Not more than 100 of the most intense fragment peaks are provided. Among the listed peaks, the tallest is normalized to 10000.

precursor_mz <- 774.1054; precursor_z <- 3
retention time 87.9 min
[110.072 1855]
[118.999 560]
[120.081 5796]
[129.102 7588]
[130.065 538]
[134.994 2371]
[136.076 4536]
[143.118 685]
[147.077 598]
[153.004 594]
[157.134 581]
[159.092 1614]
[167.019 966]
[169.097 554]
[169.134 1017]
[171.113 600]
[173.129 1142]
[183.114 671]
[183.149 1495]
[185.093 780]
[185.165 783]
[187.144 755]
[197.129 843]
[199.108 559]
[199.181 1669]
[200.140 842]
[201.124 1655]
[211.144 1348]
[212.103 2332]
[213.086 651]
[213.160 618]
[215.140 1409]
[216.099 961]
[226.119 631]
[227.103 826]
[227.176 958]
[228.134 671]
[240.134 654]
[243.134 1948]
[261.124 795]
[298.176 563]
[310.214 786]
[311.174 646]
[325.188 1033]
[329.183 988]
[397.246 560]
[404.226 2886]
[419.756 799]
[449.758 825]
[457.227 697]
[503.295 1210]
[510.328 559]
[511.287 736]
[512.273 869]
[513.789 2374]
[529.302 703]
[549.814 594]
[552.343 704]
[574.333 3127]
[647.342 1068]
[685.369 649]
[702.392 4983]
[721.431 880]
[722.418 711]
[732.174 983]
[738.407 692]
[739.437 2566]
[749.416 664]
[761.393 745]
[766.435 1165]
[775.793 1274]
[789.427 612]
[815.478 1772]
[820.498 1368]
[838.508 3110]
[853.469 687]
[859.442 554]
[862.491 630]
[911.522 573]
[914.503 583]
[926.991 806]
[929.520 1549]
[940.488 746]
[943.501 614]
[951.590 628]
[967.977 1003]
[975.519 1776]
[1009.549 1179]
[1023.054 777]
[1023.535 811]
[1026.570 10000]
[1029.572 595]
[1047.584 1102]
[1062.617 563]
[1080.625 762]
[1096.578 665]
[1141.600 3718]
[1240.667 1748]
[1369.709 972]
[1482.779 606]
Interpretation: QSLLSPLVLEVDPNIQAVRTQ
Confidence in the match: good, 90%
Competing matches: none close
Molecular formula: C102H174N28O33 | Monoisotopic mass: 2319.2798 Da | Bond coverage: 16 of 20 | Measured neutral mass: 2319.294 Da
Ion assignments:
  147.077 y1
  404.226 y3
  503.295 y4
  574.333 y5
  702.392 y6
  815.478 y7
  929.520 y8
  1026.570 y9
  513.789 y9++
  1141.600 y10
  1240.667 y11
  1369.709 y12
  216.099 b2
  329.183 b3
  529.302 b5
  739.437 b7
  838.508 b8
  951.590 b9
  1080.625 b10
  1009.549 y9-NH3
  311.174 b3-H2O
  511.287 b5-H2O
  512.273 b5-NH3
  721.431 b7-H2O
  722.418 b7-NH3
  820.498 b8-H2O
  1062.617 b10-H2O
  143.118 internal AV-CO
  171.113 internal AV
  173.129 internal SL-CO
  183.114 internal SL-H2O
  183.149 internal PL-CO
  185.093 internal SP
  185.165 internal LV-CO
  199.181 internal LL-CO
  200.140 internal NI-CO
  201.124 internal SL
  211.144 internal PL
  212.103 internal PN
  213.086 internal DP
  213.160 internal LV
  215.140 internal LE-CO
  227.176 internal LL
  228.134 internal NI
  243.134 internal LE
  298.176 internal LSP
  310.214 internal PLV
  325.188 internal PNI
  397.246 internal SPLV
  457.227 internal LEVD
  552.343 internal PLVLE

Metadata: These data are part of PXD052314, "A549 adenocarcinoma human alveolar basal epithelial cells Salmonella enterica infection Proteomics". The study covers Escherichia coli and Homo sapiens. Sample conditions: strain: A549; material: cells. Note that the peptides were measured with no protease digestion. The instrument in this experiment was Orbitrap Exploris 480; ions were fragmented by HCD.